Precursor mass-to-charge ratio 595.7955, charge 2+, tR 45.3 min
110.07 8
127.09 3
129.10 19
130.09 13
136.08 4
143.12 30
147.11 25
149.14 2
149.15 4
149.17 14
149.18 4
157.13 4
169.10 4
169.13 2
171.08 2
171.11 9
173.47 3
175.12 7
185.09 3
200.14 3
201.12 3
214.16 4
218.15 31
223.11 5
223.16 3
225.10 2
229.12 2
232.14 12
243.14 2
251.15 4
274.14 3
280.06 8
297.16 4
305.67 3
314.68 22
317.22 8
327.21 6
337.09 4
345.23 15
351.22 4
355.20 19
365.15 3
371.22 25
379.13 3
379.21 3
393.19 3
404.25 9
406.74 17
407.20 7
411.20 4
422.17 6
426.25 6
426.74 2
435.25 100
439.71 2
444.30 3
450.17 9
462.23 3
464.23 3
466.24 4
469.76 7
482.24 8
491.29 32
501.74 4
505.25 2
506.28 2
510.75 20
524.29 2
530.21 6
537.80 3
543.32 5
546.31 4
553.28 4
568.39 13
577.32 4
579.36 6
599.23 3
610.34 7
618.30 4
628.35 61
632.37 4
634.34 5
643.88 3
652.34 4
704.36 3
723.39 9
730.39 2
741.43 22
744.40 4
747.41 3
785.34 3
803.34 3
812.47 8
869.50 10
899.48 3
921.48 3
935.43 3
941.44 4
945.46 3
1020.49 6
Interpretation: GLC[Trioxidation]GAIHSSVAK - high
Calculated mass: 1189.5761 Da; Intensity explained: 65%; Bond coverage: 10 of 11; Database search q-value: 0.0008; Residues whose order the peaks leave open: G1-L2
Peak labels: 110.07 (immonium H), 129.10 (y1-H2O), 130.09 (y1-NH3), 143.12 (a2), 147.11 (y1), 171.11 (b2), 200.14 (y2-H2O), 201.12 (y2-NH3), 218.15 (y2), 223.16 (int. IH-CO), 225.10 (int. HS), 251.15 (int. IH), 274.14 (int. SSV), 280.06 (int. C[Trioxidation]GA), 305.67 (y6-H2O^2), 314.68 (y6^2), 317.22 (y3), 371.22 (y7^2), 379.13 (b4), 379.21 (int. GAIH), 404.25 (y4), 406.74 (y8^2), 411.20 (int. HSSV), 422.17 (a5), 426.25 (y9-H2O^2), 435.25 (y9^2), 450.17 (b5), 491.29 (y5), 501.74 (y10-H2O^2), 510.75 (y10^2), 610.34 (y6-H2O), 628.35 (y6), 741.43 (y7), 812.47 (y8), 869.50 (y9), 1020.49 (y10)

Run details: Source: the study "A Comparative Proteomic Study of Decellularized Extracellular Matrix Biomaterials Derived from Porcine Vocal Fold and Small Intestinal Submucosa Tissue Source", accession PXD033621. This one is from Sus scrofa. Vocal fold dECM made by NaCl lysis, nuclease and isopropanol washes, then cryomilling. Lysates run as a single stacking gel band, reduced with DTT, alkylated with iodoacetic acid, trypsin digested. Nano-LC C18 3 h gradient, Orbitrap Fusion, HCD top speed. Sample conditions: material: small intestinal submucosa; treatment: decellularized (commercial). Digestion of the proteins employed trypsin. Which instrument? Orbitrap Fusion.